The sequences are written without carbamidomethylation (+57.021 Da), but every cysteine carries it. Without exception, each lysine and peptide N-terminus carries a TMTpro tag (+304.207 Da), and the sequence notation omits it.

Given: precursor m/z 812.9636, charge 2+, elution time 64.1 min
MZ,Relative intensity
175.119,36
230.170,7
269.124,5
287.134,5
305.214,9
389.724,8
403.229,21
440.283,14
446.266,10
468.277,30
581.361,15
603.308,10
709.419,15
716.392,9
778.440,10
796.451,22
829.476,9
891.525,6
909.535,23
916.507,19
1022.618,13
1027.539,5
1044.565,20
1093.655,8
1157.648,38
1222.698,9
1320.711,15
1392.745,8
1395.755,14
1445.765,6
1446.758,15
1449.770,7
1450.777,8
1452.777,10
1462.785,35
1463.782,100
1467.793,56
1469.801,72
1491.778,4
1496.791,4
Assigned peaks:
ion	m/z
y1	175.119
y3	403.229
y5	603.308
y6	716.392
y7	829.476
y8	916.507
y9	1044.565
y10	1157.648
b1	468.277
b2	581.361
b3	709.419
b4	796.451
b5	909.535
b6	1022.618
b7	1093.655
b8	1222.698
y2-17	287.134
y9-17	1027.539
b4-18	778.440
b5-18	891.525
a1	440.283
cleaved tag	305.214
Candidate sequences:
1. YLQSLLAEVER	confident, 99%
Modifications: only the fixed ones; Elemental formula: C67[13C]7H122N16[15N]2O22; Monoisotopic mass: 1623.9157 Da; Error: -1.9 ppm; Intensity explained: 47%; Stretches of unproven order: V9-E10

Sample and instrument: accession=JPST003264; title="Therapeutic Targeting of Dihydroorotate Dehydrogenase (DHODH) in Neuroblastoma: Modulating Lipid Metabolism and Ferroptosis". In terms of species, the sample is from Homo sapiens. Sample conditions: strain: SK-N-BE(2)C; material: cells; medium: DMEM with 10% fetal bovine serum; mixed conditions: Regorafenib vs DMSO vehicle, DHODH shRNA knockdown vs LacZ control; fraction: fraction 7. The protease used was trypsin. MS/MS on Orbitrap Fusion Lumos, fragmentation by HCD.